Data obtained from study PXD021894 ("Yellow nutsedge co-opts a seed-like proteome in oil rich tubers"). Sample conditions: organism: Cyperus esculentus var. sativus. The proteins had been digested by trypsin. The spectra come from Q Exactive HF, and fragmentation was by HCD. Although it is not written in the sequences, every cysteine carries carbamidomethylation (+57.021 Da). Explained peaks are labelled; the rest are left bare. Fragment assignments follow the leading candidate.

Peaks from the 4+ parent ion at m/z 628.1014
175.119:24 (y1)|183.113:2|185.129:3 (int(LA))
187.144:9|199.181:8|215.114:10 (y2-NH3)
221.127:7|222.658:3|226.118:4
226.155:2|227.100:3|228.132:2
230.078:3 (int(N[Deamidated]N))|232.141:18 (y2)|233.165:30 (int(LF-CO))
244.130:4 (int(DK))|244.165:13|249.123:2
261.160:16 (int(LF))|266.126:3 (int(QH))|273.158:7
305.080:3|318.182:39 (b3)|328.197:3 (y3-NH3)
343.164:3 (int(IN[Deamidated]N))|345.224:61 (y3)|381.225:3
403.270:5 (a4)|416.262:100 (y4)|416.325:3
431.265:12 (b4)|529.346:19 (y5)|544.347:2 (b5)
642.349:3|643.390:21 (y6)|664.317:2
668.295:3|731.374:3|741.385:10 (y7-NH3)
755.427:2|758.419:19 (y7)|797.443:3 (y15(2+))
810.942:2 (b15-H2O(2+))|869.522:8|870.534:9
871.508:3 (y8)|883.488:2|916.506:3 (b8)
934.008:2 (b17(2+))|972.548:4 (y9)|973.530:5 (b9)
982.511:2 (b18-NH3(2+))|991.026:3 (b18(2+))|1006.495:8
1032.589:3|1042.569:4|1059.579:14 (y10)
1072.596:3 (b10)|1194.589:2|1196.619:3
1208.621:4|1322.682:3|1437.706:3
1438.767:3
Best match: GLFIIDKEGVIQHSTIN[Deamidated]NLAIGR
Est. probability: 98%
Modified residues: deamidation on N17
Chemical formula: C112H185N31O34
Matched intensity: 77%
Bonds covered: 16 of 22
Precursor neutral mass: 2508.376 Da
Order not shown by the fragments: G1-F3, D6-E8, I11-H13